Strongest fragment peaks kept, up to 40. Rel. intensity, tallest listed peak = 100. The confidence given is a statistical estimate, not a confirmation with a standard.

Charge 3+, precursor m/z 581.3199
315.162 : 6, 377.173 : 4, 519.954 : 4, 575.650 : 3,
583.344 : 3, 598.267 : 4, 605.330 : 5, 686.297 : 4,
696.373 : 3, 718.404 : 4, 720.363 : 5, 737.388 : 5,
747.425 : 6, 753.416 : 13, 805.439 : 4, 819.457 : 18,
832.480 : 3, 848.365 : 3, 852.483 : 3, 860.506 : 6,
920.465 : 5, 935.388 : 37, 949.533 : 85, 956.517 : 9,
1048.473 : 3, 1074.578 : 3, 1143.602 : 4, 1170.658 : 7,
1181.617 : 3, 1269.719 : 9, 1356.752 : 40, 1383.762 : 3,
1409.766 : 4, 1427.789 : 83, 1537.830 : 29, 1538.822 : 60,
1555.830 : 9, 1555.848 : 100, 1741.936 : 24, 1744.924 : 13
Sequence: SVQASVK(+86.04)HPYEVAIK
Probability: 0.90
Formula: C79H128N20O24
Calculated monoisotopic mass: 1740.9410 Da
Error: -1.8 ppm
Share of listed intensity explained: 58%
Bond coverage: 7 of 14
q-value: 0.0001
Protein match: Peroxisomal bifunctional enzyme (Ehhadh, Q9DBM2)
Protein positions: 234-248
Protein's organism: Mus musculus
Observed mass: 1740.938 Da
Order not shown by the fragments: S1-V2, P9-K15
Assignments:
- b3, 315.162
- parent-NH3+++, 575.650
- y7, 819.457
- y8, 956.517
- y9, 1170.658
- y10, 1269.719
- y11, 1356.752
- y12-H2O, 1409.766
- y12, 1427.789
- y13-H2O, 1537.830
- y13-NH3, 1538.822
- y13, 1555.848

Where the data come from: Sample species: Mus musculus. Experimental condition: material: kidney. Proteolysis: trypsin. The data come from timsTOF Pro. The peak lists were processed by MaxQuant, which moves fragments of known charge to their 1+ m/z.